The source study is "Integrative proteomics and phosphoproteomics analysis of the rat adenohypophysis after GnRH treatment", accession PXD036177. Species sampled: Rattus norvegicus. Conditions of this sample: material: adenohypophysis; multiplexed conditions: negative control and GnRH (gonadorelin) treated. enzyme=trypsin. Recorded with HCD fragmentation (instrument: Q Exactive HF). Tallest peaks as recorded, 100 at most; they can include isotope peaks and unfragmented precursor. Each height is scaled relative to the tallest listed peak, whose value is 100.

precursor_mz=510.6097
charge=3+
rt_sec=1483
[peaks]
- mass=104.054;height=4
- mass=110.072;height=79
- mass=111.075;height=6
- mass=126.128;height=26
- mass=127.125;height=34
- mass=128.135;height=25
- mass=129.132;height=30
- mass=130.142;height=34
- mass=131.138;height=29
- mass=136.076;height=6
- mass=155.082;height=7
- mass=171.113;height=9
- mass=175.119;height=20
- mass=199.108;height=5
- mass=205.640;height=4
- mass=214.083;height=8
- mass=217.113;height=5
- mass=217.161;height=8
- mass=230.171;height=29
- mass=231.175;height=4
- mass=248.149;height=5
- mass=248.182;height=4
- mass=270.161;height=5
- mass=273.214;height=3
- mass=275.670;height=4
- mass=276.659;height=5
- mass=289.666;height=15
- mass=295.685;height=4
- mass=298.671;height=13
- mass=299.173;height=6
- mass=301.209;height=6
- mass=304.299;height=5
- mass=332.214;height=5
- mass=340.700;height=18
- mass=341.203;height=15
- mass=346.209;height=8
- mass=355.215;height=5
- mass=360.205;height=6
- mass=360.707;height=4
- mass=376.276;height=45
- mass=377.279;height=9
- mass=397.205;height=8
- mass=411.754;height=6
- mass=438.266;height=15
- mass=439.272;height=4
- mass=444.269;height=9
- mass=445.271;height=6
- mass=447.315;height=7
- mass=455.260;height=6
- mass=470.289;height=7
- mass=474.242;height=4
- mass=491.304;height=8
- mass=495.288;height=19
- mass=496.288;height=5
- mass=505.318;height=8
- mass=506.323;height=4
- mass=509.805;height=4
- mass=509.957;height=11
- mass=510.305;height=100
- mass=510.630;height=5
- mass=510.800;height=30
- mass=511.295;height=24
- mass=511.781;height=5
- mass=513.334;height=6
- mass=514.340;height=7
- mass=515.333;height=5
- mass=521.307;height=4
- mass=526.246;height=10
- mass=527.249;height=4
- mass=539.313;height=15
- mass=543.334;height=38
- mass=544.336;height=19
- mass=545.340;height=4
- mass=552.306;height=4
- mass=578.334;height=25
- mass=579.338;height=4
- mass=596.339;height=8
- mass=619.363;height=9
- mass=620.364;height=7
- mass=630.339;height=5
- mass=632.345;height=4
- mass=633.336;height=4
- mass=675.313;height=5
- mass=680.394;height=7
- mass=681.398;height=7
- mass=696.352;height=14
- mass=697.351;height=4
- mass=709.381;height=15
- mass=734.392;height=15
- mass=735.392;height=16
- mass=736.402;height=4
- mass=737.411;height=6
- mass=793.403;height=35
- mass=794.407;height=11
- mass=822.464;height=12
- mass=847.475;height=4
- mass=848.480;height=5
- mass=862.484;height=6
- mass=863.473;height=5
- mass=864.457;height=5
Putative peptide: [TMT6plex]-AHTPTPGIYMGR
Match confidence: 0.99
Modifications: a TMT 6/10/11-plex tag on the N-terminus
Molecular formula: C65[13C]4H109N18[15N]O18S
Precursor error: +3.2 ppm
Share of listed intensity explained: 39%
Cleavages seen: 7 of 11
Order not shown by the fragments: P4-T5, G7-I8, Y9-G11
Explained peaks:
175.119	y1
526.246	y4
696.352	y6
793.403	y7
397.205	y7++
301.209	b1
438.266	b2
539.313	b3
270.161	b3++
737.411	b5
521.307	b3-H2O
360.205	b5-H2O++
273.214	a1
104.054	imm. M
110.072	imm. H
136.076	imm. Y
230.171	cleaved tag
126.128	reporter ion
127.125	reporter ion
128.135	reporter ion
129.132	reporter ion
130.142	reporter ion
131.138	reporter ion
111.075	imm. H isotope
231.175	cleaved tag isotope
360.707	b5-H2O++ isotope
439.272	b2 isotope
527.249	y4 isotope
697.351	y6 isotope
794.407	y7 isotope